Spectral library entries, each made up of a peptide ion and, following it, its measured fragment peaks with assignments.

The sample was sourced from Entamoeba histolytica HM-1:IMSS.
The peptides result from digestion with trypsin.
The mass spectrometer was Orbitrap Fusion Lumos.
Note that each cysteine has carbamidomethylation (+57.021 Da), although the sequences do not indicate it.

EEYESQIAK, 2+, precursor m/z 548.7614
120.081 12
129.066 6
129.102 20 y1-H2O
130.086 9 y1-NH3
136.076 100 Y immonium
147.113 20 y1
167.081 7
175.118 7
184.108 6
185.165 3
195.076 10
197.129 3
201.087 3
201.123 6 y2-NH3
213.087 14
215.139 5
216.098 14 int SQ
218.150 24 y2
229.118 5
231.098 26 a2
241.082 15 b2-H2O
244.165 3
244.213 12
247.108 4
255.098 3
259.092 11 b2
265.118 11 int EY-CO
272.172 3
293.113 15 int EY
294.182 4
300.203 6
309.119 3
327.129 5 int ESQ-H2O
329.182 7 y6-H2O++
331.234 11 y3
345.141 6 int ESQ
358.139 3
376.151 3
400.219 3 int SQIA
402.235 8
404.144 7 b3-H2O
410.714 3 y7-H2O++
419.721 3 y7++
440.214 3
443.238 3
459.293 5 y4
473.272 4
484.325 3
490.194 3
491.762 6
499.719 4
508.203 4 int YESQ
533.187 3 b4-H2O
546.324 42 y5
593.294 3
621.289 3
657.356 12 y6-H2O
675.370 27 y6
703.350 3
767.348 3
788.411 4
838.429 30 y7
885.467 9
956.465 3
Confidence: almost certain, 99%

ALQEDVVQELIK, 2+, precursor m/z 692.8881
147.113 37 y1
157.133 100 a2
173.128 18
175.087 16
175.119 16
183.149 6
185.092 6
185.129 40 b2
187.108 7
199.181 6
201.123 12
213.087 7
215.139 6
221.092 48
228.135 19 int VQ
230.114 11 int QE-CO
240.098 7 int QE-H2O
241.082 16
242.150 13 int LQ
244.093 6
244.166 7
244.213 40
258.108 27 int QE
260.197 19 y2
278.114 22
292.129 8
300.203 12
313.187 19 b3
355.125 7 int QED-H2O
356.108 12
357.176 9 int VQE
371.191 13 int LQE
373.135 12 int QED
373.281 16 y3
405.213 9
427.183 18
442.231 6 b4
455.177 14
470.262 9 int VQEL
502.324 18 y4
554.247 7
571.272 17
591.822 53 y10-H2O++
612.372 9 y5-H2O
613.356 11 y5-NH3
630.382 39 y5
663.300 6
682.304 7
684.354 7
700.313 8
703.320 7
729.449 67 y6
809.526 7
810.362 6
811.346 10
813.400 7
828.519 21 y7
923.444 8
931.485 9
943.545 61 y8
1072.588 72 y9
1183.620 23 y10-NH3
1184.638 9
1200.647 24 y10
Confidence: almost certain, 99%

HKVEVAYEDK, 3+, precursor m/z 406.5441
129.102 30 y1-H2O
130.050 5
130.086 16 y1-NH3
136.076 51 Y immonium
143.118 5
147.113 33 y1
155.093 7
169.121 6
175.071 7
175.119 22
183.113 5
189.100 4
199.181 9
202.126 10
207.113 18 int AY-CO
224.637 17
226.119 4
229.118 5 int VE
233.642 7
235.108 11 int AY
244.213 12
245.113 4 y2-NH3
247.640 5 b4++
260.666 7
261.127 4
262.140 56 y2
265.118 5 int YE-CO
266.161 11 b2
274.172 16
274.664 9
277.627 6 y4++
283.159 4
283.176 100
293.113 6 int YE
293.141 8
296.184 5
297.173 11 b5++
300.203 4
309.690 6
310.182 5
318.695 22
332.693 4 b6++
347.219 10 b3-H2O
349.681 9
362.183 4
365.229 7 b3
373.172 27 y3-H2O
389.185 4
391.183 19 y3
400.227 6
476.263 6 b4-H2O
494.272 21 b4
508.759 10
552.276 5
554.245 47 y4
565.309 10
585.273 27
593.341 5 b5
625.282 38 y5
664.306 4
664.376 6 b6
698.358 8
724.352 7 y6
729.314 4
Confidence: almost certain, 99%